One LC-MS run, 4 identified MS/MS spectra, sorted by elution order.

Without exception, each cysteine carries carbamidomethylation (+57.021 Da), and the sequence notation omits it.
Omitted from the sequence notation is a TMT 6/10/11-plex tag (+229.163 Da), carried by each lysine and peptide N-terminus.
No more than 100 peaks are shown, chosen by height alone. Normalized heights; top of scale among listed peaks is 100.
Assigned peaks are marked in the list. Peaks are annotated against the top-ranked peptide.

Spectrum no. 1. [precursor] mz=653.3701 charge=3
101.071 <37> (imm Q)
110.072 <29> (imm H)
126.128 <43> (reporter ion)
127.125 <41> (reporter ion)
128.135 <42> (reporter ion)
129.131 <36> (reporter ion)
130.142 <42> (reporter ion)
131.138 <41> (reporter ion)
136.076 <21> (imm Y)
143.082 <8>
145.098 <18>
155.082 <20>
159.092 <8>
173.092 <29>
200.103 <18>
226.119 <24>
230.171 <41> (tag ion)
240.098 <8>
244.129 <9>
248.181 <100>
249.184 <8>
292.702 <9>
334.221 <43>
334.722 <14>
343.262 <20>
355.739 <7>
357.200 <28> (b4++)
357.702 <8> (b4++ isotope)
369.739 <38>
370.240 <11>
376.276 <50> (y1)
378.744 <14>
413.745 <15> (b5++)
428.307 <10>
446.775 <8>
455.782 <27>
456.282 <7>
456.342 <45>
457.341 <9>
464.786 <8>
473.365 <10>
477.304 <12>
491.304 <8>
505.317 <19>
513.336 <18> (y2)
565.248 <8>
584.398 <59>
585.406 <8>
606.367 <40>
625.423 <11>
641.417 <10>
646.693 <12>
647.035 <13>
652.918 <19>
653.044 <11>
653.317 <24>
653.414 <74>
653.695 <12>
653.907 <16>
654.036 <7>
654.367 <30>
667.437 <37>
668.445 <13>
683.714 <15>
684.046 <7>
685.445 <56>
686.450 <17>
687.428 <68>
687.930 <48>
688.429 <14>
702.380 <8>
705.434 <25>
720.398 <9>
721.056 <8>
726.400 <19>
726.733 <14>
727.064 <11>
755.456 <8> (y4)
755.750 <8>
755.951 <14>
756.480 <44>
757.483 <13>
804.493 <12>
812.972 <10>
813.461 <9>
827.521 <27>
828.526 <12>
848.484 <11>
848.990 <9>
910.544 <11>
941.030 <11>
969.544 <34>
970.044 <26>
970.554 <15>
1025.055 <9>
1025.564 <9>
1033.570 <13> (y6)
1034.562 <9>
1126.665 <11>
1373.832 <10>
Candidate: FAHQLVYDELHK - probable

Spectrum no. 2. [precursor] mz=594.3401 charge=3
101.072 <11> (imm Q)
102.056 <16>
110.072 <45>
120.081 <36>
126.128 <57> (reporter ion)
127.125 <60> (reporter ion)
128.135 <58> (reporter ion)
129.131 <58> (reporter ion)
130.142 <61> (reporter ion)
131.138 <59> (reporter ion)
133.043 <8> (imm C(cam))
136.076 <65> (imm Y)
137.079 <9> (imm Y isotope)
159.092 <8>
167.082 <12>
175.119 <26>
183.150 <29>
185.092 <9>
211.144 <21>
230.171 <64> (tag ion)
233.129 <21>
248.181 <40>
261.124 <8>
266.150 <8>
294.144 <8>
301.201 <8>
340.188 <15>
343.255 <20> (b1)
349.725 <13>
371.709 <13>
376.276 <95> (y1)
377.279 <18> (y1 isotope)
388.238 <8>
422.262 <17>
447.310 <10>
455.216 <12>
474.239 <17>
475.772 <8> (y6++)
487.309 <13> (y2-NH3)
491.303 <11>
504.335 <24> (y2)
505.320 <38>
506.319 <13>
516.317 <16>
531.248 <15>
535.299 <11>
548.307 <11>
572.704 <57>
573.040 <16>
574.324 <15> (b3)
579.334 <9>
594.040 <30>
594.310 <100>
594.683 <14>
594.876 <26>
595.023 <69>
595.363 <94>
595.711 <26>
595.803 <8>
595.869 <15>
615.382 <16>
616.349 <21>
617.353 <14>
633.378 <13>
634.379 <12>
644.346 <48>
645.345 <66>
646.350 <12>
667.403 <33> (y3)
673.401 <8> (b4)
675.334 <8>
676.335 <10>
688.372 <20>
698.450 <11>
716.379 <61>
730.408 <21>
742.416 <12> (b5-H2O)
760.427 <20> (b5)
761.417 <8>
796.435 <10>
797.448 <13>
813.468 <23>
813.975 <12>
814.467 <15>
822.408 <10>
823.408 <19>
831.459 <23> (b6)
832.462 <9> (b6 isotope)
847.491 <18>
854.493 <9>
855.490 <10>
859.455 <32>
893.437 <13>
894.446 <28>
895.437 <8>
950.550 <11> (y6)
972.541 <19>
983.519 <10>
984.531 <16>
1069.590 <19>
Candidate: IACVSAPSVYQK - confident

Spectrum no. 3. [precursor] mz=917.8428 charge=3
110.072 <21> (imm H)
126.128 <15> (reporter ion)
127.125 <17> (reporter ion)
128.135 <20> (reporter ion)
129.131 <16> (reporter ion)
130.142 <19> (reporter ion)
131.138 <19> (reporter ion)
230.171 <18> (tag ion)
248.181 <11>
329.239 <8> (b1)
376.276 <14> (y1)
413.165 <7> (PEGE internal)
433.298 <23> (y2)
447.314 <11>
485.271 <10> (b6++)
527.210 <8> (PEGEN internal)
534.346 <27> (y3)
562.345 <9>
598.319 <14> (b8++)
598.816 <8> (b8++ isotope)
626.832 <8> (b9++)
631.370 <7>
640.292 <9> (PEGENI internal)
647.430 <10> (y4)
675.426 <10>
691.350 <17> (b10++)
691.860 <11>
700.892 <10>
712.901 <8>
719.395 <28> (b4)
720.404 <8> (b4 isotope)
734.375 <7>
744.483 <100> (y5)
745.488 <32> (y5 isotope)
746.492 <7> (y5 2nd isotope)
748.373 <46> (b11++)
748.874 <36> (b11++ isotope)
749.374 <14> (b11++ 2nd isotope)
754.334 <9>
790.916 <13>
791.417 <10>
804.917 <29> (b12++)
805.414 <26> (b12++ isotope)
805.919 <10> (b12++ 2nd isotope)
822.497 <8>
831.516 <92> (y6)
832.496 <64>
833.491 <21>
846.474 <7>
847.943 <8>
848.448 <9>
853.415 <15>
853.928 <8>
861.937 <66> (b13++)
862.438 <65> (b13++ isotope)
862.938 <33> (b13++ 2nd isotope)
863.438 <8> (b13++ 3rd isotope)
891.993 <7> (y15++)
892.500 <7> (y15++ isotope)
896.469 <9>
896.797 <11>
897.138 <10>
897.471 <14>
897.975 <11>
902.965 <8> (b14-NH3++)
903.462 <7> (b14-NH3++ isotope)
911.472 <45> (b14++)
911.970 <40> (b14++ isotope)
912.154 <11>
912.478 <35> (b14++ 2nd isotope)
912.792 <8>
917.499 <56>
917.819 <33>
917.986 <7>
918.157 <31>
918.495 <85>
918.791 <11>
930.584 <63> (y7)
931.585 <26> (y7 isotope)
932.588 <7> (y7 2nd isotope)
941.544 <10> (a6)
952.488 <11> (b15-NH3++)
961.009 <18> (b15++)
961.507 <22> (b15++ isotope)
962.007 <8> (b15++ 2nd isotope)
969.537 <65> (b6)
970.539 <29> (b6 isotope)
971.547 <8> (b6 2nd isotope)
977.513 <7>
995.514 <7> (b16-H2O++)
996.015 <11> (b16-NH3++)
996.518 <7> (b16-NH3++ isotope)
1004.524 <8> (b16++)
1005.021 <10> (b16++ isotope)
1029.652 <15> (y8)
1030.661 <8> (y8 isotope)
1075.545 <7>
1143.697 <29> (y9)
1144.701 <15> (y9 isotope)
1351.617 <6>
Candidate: VNFEIHPEGENINVVSPLTGK - confident

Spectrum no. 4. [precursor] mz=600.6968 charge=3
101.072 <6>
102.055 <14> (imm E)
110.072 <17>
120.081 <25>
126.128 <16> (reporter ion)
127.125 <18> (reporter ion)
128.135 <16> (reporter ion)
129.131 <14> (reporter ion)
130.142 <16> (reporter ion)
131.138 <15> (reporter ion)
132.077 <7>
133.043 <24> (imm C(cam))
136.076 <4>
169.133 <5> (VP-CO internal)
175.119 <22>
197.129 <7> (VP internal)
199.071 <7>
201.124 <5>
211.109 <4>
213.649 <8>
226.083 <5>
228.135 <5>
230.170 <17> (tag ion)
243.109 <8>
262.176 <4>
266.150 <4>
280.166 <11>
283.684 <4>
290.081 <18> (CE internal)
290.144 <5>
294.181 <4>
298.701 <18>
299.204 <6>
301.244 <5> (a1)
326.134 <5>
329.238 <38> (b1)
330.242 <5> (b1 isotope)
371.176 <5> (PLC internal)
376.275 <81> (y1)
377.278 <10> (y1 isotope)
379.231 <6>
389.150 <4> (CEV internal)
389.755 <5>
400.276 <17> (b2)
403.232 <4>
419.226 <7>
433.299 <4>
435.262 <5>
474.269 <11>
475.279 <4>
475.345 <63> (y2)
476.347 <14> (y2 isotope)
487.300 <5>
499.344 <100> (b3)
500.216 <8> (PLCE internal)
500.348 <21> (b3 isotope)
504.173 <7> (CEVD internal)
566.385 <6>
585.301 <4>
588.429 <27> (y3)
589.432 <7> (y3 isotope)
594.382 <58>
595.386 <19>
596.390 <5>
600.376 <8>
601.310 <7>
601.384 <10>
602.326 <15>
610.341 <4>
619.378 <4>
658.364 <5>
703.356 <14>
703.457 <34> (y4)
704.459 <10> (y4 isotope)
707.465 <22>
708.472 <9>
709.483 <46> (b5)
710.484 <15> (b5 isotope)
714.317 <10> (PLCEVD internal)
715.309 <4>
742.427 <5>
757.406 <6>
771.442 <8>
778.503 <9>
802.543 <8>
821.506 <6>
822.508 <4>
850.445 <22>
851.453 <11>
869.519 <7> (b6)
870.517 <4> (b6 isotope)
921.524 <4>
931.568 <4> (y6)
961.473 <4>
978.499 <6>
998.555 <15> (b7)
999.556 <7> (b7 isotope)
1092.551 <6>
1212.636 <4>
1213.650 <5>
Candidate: VAVPLCEVDLVK - confident

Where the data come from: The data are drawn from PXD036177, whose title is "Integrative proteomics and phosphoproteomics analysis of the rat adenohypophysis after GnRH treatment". Species: Rattus norvegicus. Adenohypophysis lysed in 8 M urea, reduced, alkylated, trypsin digested, TMT labelled, high-pH reverse-phase fractionated, IMAC phosphopeptide enrichment; EASY-nLC 1200 nanoLC coupled to Q Exactive HF-X, DDA, MaxQuant. The sample: material: adenohypophysis; multiplexed conditions: negative control and GnRH (gonadorelin) treated. Enzymatic digestion was performed using trypsin. The spectra were recorded with HCD fragmentation.